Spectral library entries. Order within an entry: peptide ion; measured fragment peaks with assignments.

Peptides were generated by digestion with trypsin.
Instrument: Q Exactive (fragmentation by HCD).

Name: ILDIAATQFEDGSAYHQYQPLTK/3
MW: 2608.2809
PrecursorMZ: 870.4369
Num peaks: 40
183.149 9 internal PL-CO
185.128 11 internal IA
199.180 62 a2
201.123 31 internal LD-CO
211.144 10 internal PL
226.118 9 internal QP
227.175 33 b2
229.118 25 internal LD
230.113 15 internal TQ
230.149 8 y2-H2O
248.160 29 y2
300.155 30 internal DIA
312.191 9 internal PLT
342.202 100 b3
371.192 15 internal DIAA
413.239 22 internal LDIA
427.291 10
458.297 72 y4
484.278 9
557.247 7 internal HQYQ
568.347 7 y5-H2O
569.328 6 y5-NH3
586.316 7
696.846 7 y12 2+
749.423 9 y6
877.475 10 y7
892.416 16 y15 2+
947.937 9 y16-NH3 2+
948.435 14 y16-NH3 2+ iso1
1006.971 12 y17 2+
1014.536 12 y8
1034.486 6
1042.488 10 y18 2+
1078.010 13 y19 2+
1177.602 6 y9
1392.688 11 y12
1507.706 6 y13
1508.722 9 y13 iso1
1636.753 6 y14
1784.829 7
Chance of being right: 0.99